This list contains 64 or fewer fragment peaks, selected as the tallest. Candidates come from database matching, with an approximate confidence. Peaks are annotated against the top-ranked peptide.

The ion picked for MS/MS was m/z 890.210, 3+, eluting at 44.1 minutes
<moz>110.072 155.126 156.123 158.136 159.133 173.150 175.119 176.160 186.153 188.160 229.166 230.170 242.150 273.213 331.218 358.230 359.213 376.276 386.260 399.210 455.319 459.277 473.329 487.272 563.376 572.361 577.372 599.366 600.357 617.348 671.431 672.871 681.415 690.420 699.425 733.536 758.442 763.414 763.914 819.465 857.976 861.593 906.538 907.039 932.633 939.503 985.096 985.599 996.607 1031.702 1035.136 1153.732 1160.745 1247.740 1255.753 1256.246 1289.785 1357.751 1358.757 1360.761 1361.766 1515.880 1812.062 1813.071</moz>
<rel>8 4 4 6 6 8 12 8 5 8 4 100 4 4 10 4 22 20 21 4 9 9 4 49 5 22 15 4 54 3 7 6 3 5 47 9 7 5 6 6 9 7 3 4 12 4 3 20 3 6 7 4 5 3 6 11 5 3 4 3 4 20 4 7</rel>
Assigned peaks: 230.170 -> tag ion, 242.150 -> internal-QI, 331.218 -> a1, 359.213 -> b1, 376.276 -> y1, 455.319 -> internal-PK[TMT6plex], 459.277 -> a2, 487.272 -> b2, 572.361 -> a3, 577.372 -> b6²⁺, 600.357 -> b3, 671.431 -> a4, 681.415 -> b4-H2O, 690.420 -> b8²⁺, 699.425 -> b4, 733.536 -> y2, 758.442 -> y9²⁺, 819.465 -> b10²⁺, 861.593 -> y3, 932.633 -> y4, 939.503 -> internal-PK[TMT6plex]PEEE, 985.599 -> y11²⁺, 1031.702 -> y5, 1035.136 -> y12²⁺, 1153.732 -> b6, 1160.745 -> y6, 1289.785 -> y7, 1515.880 -> y9
Sequence: [TMT6plex]-EQIVPK[TMT6plex]PEEEVAQK[TMT6plex]K[TMT6plex]
Certainty: 0.99
Molecular formula: C109[13C]16H210N24[15N]4O34 | Matched intensity: 70% | Bonds covered: 12 of 14 | Measured neutral mass: 2667.608 Da

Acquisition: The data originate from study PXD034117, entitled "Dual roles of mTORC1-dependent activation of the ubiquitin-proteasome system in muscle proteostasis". Source species: Mus musculus. The sample: material: skeletal muscle. Proteolysis: trypsin. Recorded on Q Exactive HF.